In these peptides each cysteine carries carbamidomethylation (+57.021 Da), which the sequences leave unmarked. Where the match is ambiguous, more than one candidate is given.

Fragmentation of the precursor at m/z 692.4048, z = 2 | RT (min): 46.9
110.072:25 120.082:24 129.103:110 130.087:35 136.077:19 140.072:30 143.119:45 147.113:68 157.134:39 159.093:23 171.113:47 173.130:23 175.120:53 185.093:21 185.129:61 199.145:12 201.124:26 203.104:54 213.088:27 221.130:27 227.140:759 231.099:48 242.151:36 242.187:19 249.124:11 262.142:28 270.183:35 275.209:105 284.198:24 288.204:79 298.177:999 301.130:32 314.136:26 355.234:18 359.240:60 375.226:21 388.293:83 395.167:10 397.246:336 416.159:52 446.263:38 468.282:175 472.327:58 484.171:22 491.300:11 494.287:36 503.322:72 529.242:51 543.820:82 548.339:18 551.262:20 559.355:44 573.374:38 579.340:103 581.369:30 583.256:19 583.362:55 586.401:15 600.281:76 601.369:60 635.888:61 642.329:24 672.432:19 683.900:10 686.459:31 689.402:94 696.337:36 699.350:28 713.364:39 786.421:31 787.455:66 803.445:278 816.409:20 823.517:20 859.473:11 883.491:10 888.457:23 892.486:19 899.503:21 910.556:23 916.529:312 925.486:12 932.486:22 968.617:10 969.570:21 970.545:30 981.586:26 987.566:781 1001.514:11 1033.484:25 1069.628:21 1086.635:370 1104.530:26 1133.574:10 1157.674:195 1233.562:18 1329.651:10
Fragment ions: y1+ +K 147.11, y2+ +K 275.21, y3+ +I 388.29, y4+ +D 503.32, y5+ +W 689.40, y6+ +N 803.45, y7+ +L 916.53, y8+ +A 987.57, y8++ 494.29, y9+ +V 1086.64, y9++ 543.82, y10+ +A 1157.67, y10++ 579.34, y11++ +L 635.89, b2+ +(ac)-AL 227.14, b3+ +A 298.18, b4+ +V 397.25, b5+ +A 468.28, b6+ +L 581.37, y1-H2O+ 129.10, y1-NH3+ 130.09, y6-NH3+ 786.42, y7-NH3+ 899.50, y8-NH3+ 970.55, a2+ 199.15, a3+ 270.18, int. AV-CO 143.12, int. LA-CO 157.13, int. AV 171.11, int. LA 185.13, int. AVA 242.15, int. IK 242.19, int. LAV 284.20, int. NW 301.13, int. LAVA 355.23, int. NWD 416.16, int. LNWD 529.24, immonium W 159.09
Assignment: (ac)-ALAVALNWDIKK (near certain)
Modifications: acetylation on the N-terminus
Elemental formula: C65H106N16O17
Explained intensity: 77%
Cleavages seen: 11 of 11
Protein: DNA fragmentation factor subunit alpha (DFFA, O00273)
Observed mass: 1382.795 Da
Residues the ladder does not order: none

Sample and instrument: The sample was sourced from Homo sapiens. The proteins had been digested by trypsin. Note that fragmentation was by HCD.